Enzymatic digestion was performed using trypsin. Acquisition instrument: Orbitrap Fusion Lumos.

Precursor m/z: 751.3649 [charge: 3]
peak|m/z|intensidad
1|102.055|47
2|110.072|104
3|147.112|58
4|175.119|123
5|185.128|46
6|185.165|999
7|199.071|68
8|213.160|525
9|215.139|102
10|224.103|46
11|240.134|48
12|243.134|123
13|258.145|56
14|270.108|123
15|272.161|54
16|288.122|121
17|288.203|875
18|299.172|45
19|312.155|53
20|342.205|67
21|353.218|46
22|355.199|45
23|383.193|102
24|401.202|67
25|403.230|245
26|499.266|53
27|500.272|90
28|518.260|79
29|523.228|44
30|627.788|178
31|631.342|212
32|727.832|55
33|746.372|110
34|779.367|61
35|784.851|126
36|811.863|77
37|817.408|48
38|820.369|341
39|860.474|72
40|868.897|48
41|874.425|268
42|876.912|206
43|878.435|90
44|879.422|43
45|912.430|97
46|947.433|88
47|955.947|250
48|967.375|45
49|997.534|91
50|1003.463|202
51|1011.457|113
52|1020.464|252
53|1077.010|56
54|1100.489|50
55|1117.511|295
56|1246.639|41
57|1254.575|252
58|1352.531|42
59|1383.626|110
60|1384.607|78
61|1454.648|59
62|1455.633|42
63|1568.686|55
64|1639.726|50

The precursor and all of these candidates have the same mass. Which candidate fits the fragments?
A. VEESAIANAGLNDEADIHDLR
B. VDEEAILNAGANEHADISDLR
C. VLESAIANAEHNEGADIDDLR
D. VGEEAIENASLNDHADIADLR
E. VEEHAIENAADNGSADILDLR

The answer is C.

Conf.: near certain, 99%
Fragment annotation: 102.055 -> imm. E; 110.072 -> imm. H; 175.119 -> y1; 185.128 -> internal-AI; 185.165 -> a2; 213.160 -> b2; 215.139 -> internal-LE-CO; 243.134 -> internal-LE; 270.108 -> internal-ESA-H2O; 272.161 -> internal-SAI; 288.122 -> internal-ESA; 288.203 -> y2; 299.172 -> internal-IAN; 342.205 -> b3; 401.202 -> internal-LESA; 403.230 -> y3; 500.272 -> b5; 518.260 -> y4; 627.788 -> y11^2+; 631.342 -> y5; 727.832 -> y13^2+; 746.372 -> y6; 784.851 -> y14^2+; 811.863 -> y15-NH3^2+; 817.408 -> y7; 820.369 -> y15^2+; 874.425 -> y8; 876.912 -> y16^2+; 912.430 -> y17^2+; 947.433 -> y18-NH3^2+; 955.947 -> y18^2+; 1003.463 -> y9; 1011.457 -> y19-H2O^2+; 1020.464 -> y19^2+; 1077.010 -> y20^2+; 1100.489 -> y10-NH3; 1117.511 -> y10; 1254.575 -> y11; 1383.626 -> y12; 1454.648 -> y13; 1568.686 -> y14; 1639.726 -> y15